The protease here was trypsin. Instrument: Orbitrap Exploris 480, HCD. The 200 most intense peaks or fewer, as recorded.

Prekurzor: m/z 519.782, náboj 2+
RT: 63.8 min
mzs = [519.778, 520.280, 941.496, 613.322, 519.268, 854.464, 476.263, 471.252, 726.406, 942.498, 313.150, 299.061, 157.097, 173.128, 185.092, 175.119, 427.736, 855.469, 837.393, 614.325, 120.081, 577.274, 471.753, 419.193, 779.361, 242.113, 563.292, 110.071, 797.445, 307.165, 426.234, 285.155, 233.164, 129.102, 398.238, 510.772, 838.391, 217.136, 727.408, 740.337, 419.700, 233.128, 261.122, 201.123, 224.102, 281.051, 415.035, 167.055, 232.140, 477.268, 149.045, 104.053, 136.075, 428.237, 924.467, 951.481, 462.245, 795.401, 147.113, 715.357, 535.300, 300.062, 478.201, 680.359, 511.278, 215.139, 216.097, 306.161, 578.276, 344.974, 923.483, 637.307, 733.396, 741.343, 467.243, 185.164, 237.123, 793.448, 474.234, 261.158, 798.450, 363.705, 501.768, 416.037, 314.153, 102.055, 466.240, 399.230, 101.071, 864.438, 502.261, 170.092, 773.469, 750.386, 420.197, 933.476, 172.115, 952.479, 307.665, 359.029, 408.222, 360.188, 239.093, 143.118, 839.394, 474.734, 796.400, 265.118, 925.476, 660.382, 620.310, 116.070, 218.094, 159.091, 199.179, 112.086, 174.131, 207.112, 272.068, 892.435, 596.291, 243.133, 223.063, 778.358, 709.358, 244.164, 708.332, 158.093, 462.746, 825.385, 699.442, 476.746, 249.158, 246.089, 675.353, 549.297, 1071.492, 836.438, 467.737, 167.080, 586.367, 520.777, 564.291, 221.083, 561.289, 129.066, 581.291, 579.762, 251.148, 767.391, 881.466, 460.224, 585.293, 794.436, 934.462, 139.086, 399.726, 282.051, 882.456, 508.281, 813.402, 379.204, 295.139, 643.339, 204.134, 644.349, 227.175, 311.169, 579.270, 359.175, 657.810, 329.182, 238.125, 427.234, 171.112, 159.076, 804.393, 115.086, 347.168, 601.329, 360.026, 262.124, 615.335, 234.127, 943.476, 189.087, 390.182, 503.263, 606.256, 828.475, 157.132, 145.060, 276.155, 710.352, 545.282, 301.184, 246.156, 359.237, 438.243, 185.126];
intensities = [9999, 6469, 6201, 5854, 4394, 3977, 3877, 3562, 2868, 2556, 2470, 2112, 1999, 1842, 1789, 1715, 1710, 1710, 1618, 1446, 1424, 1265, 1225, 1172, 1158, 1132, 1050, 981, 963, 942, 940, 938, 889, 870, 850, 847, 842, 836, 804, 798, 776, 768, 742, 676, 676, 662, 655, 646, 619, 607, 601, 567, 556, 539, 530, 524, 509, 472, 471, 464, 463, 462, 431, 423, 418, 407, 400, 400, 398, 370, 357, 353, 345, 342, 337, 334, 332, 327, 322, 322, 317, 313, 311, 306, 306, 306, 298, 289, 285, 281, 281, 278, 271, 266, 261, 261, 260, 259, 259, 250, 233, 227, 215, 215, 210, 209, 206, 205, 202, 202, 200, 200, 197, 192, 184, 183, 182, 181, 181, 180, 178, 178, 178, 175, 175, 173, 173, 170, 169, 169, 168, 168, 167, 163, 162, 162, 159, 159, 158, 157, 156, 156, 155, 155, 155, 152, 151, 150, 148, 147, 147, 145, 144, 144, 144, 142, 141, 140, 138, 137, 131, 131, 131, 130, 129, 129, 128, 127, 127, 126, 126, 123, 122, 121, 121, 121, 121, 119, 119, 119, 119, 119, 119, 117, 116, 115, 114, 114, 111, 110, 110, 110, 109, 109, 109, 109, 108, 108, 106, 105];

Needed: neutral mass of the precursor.
(m/z − 1.00728) × 2 = 1037.549 Da.

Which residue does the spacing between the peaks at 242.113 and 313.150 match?
With a residue mass of 71.037, alanine (A) matches the gap of 71.037.

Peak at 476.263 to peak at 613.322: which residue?
Here the gap is 137.059, a match for histidine (H) with its residue mass of 137.059.

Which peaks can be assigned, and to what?
101.071 (internal GA-CO), 104.053 (Imm-M), 110.071 (Imm-H), 112.086 (Imm-R-NH3), 129.066 (internal GA), 143.118 (internal GL-CO), 145.060 (internal SG), 157.097 (a(2)), 158.093 (y(1)-NH3), 167.080 (b(2)-H2O), 171.112 (internal GL), 175.119 (y(1)), 185.092 (b(2)), 216.097 (internal SGA), 224.102 (b(3)-H2O), 242.113 (b(3)), 251.148 (internal LH), 285.155 (a(4)), 295.139 (b(4)-H2O), 306.161 (y(2)), 307.165 (y(5)^2+), 307.665 (y(5)^2+ isotope), 313.150 (b(4)), 314.153 (b(4) isotope), 329.182 (internal SGAL), 363.705 (y(6)^2+), 398.238 (a(5)), 408.222 (b(5)-H2O), 426.234 (b(5)), 427.234 (b(5) isotope), 427.736 (y(8)^2+), 428.237 (y(8)^2+ isotope), 462.245 (y(9)-H2O^2+), 462.746 (y(9)-H2O^2+ isotope), 471.252 (y(9)^2+), 471.753 (y(9)^2+ isotope), 476.263 (y(4)), 477.268 (y(4) isotope), 510.772 (parent-H2O^2+), 511.278 (parent-H2O^2+ isotope), 519.778 (parent^2+), 520.280 (parent^2+ isotope), 535.300 (a(6)), 545.282 (b(6)-H2O), 563.292 (b(6)), 564.291 (b(6) isotope), 596.291 (y(5)-NH3), 613.322 (y(5)), 614.325 (y(5) isotope), 620.310 (b(7)), 726.406 (y(6)), 727.408 (y(6) isotope), 733.396 (b(8)), 797.445 (y(7)), 798.450 (y(7) isotope), 836.438 (a(9)), 854.464 (y(8)), 855.469 (y(8) isotope), 864.438 (b(9)), 923.483 (y(9)-H2O), 924.467 (y(9)-NH3), 925.476 (y(9)-NH3 isotope), 941.496 (y(9)), 942.498 (y(9) isotope)

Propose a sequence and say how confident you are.
PSGALHGLMR
Est. probability: 99%
Could also be: none close

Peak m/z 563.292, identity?
The ion at m/z 563.292 is b(6), corresponding to the first 6 residues (PSGALH), charge 1+.

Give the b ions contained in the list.
b2, b3, b4, b5, b6, b7, b8 and b9.

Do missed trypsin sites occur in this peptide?
Missed cleavages: none.

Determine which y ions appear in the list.
y1, y2, y4, y5, y6, y7, y8 and y9.